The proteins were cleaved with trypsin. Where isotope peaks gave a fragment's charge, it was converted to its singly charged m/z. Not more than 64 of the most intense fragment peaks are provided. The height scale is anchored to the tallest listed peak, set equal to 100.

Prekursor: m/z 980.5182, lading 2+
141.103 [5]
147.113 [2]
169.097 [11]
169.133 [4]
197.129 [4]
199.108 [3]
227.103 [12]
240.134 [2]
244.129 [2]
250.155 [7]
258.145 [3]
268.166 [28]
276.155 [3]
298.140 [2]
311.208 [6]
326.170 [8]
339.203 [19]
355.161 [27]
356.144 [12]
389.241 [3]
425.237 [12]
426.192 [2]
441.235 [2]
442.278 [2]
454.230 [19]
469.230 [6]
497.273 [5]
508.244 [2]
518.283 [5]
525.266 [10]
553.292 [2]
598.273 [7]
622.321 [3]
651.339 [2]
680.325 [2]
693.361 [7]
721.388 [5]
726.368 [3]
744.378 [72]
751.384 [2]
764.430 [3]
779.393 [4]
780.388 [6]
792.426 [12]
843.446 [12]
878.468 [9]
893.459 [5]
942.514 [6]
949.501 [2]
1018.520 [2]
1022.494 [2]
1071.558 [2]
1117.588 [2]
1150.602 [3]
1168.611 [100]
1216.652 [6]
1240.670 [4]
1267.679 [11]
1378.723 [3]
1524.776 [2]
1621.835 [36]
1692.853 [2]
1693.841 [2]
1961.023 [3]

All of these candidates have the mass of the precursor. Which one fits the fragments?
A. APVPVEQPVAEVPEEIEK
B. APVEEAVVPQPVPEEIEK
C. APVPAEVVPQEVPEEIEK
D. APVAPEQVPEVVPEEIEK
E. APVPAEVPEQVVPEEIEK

The answer is D. A count of matched b and y ions gives 12 for A, 11 for B, 12 for C, 20 for D and 14 for E.

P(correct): 0.99
Peak annotations: y1 (147.113), y2 (276.155), y3 (389.241), y4 (518.283), y6 (744.378), y7 (843.446), y8 (942.514), y9 (1071.558), y10 (1168.611), y11 (1267.679), y13 (1524.776), y14 (1621.835), b2 (169.097), b3 (268.166), b4 (339.203), b7 (693.361), b8 (792.426), b10 (1018.520), b11 (1117.588), b12 (1216.652), y2-H2O (258.145), y6-H2O (726.368), y10-H2O (1150.602), y12-NH3 (1378.723), b3-H2O (250.155), a2 (141.103), a4 (311.208), a8 (764.430), int PV-CO (169.133), int PV (197.129), int PE-CO (199.108), int PE (227.103), int APE (298.140), int VPE (326.170), int PEQ (355.161), int PEE (356.144), int VPEV (425.237), int PEQV (454.230), int PEEI (469.230), int PEEIE (598.273), int PVAPEQ (622.321), int PEVVPE (651.339), int PEQVPE (680.325)